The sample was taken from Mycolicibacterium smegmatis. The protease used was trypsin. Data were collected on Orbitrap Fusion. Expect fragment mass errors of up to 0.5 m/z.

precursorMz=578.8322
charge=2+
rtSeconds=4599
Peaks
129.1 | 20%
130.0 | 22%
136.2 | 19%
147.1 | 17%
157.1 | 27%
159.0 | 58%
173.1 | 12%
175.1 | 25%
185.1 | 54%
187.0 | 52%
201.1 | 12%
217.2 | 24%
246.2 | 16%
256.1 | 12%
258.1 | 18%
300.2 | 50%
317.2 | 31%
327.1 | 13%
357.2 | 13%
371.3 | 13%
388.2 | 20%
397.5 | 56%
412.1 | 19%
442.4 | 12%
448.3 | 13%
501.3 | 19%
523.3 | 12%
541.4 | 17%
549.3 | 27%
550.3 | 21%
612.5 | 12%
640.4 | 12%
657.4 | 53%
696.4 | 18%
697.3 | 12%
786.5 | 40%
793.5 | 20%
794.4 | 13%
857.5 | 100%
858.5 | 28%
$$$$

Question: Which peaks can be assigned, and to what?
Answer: 147.1 is y1; 246.2 is y2; 317.2 is y3; 388.2 is y4; 501.3 is y5; 657.4 is y7; 786.5 is y8; 857.5 is y9; 187.0 is b2; 300.2 is b3; 129.1 is y1-H2O; 640.4 is y7-NH3; 159.0 is a2; 371.3 is b4 or y4-NH3; 858.5 is y9 isotope

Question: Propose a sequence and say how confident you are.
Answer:
1. DAIAEGVLAAVK - confident